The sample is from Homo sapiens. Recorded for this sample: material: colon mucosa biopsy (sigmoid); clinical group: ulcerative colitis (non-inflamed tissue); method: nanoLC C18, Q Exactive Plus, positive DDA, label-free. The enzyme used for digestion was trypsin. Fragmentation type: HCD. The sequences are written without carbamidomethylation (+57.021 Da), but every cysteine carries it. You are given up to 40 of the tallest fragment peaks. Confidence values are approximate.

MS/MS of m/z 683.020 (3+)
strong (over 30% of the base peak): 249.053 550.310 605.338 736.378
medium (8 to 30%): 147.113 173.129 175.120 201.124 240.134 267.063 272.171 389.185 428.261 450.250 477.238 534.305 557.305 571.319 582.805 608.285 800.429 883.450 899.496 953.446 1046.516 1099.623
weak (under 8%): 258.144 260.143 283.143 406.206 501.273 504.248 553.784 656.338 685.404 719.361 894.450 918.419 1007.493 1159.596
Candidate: MKEKQDKIYFMAGSSRK
P(correct): 99%
Modifications: none
Molecular formula: C89H147N25O26S2
Theoretical neutral mass: 2046.0391 Da
Intensity explained: 33%
Backbone bonds with an ion: 9 of 16
From protein: Endoplasmin (HSP90B1, P14625)
Protein positions: 531-547
Organism: Homo sapiens
Neutral mass: 2046.038 Da
Stretches of unproven order: M1-K2, K4-K7, G13-R16
Fragment ions: 147.113 (y1+), 260.143 (b2+), 389.185 (b3+), 501.273 (b8++), 534.305 (y5+), 582.805 (b9++), 605.338 (y6+), 656.338 (b10++), 719.361 (y7-NH3+), 736.378 (y7+), 883.450 (y8+), 894.450 (y15++), 1046.516 (y9+), 1159.596 (y10+)